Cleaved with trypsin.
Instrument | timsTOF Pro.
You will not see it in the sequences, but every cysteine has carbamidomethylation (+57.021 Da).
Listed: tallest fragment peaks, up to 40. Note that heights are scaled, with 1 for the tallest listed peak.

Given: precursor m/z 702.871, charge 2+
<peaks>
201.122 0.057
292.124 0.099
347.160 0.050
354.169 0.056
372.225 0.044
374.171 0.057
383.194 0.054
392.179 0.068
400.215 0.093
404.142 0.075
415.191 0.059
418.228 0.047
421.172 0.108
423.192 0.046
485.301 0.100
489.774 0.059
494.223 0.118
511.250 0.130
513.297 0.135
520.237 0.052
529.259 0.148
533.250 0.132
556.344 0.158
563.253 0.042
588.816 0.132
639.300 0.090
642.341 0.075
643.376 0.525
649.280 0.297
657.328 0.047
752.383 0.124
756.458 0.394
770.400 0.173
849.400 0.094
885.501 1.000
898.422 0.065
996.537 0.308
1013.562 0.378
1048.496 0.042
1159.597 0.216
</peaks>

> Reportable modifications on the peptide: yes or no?
No, none to report.

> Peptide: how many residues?
12 residues in total.

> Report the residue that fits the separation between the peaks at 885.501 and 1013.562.
It works out to 128.061, which fits glutamine (Q) (residue mass 128.059).

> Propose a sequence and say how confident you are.
DLYQELSAQIPK
How sure: 0.99

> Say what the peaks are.
201.122 a2 | 374.171 b3-H2O | 392.179 b3 | 400.215 int(LSAQ) | 421.172 int(YQE) | 485.301 y4 | 520.237 b4 | 556.344 y5 | 588.816 y10^2 | 643.376 y6 | 649.280 b5 | 756.458 y7 | 849.400 b7 | 885.501 y8 | 996.537 y9-NH3 | 1013.562 y9 | 1048.496 b9 | 1159.597 y10-NH3

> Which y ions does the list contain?
y4, y5, y6, y7, y8, y9 and y10.

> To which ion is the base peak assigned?
The ion observed at m/z 885.501 is y8. It represents the last 8 residues (ELSAQIPK), charge 1+.

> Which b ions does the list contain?
b3, b4, b5, b7 and b9.